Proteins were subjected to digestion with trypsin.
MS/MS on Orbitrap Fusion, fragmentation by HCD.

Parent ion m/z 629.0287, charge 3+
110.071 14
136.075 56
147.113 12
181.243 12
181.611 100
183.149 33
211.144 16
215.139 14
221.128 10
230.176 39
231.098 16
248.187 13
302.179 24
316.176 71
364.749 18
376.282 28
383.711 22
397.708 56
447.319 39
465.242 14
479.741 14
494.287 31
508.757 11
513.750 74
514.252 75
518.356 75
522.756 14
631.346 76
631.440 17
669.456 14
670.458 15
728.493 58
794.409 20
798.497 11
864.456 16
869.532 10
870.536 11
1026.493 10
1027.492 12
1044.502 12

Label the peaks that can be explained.
y1 376.282 | y2 447.319 | y3 518.356 | y4 631.440 | y5 728.493 | y5^2 364.749 | b2 494.287 | b3 631.346 | b3^2 316.176 | b4 794.409 | b4^2 397.708 | b6 1044.502 | b6^2 522.756 | b6-18 1026.493 | b6-18^2 513.750 | internal LP-28 183.149 | internal LP 211.144 | immonium H 110.071 | immonium Y 136.075 | b6-18^2 13C 514.252 | b6-18 13C 1027.492

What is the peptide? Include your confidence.
(tmt)-TYHYYSLPLAAK(tmt) - firm, 99%

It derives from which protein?
Aconitate hydratase A (acnA, P25516), residues 19 to 30.